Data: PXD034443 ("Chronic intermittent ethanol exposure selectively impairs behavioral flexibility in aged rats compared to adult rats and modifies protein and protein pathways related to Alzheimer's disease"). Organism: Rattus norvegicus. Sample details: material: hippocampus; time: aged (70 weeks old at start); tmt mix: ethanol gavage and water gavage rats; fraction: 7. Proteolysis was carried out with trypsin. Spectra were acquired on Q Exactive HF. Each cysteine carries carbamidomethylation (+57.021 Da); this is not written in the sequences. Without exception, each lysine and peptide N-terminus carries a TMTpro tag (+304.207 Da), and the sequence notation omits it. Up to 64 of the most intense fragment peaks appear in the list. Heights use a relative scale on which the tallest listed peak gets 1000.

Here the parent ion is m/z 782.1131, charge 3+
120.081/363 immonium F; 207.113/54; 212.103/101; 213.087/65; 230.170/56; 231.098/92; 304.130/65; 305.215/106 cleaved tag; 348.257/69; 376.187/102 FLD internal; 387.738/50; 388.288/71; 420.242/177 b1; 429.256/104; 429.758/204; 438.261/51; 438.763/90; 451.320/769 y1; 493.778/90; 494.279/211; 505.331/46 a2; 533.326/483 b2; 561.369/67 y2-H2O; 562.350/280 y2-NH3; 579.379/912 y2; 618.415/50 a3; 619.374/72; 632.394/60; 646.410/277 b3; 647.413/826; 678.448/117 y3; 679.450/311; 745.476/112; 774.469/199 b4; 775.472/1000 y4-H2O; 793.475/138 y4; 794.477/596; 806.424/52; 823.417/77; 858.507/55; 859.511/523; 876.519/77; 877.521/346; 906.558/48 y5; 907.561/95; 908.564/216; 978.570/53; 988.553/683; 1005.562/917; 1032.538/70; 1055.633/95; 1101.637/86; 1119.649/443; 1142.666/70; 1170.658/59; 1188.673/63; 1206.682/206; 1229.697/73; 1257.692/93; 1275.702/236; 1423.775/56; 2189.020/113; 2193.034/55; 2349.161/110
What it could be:
* DLLQTELSSFLDVQK, probability 99%
Molecular formula: C93[13C]14H176N20[15N]4O33; Error: -0.3 ppm; Taxon: Rattus norvegicus; Order not shown by the fragments: T5-F10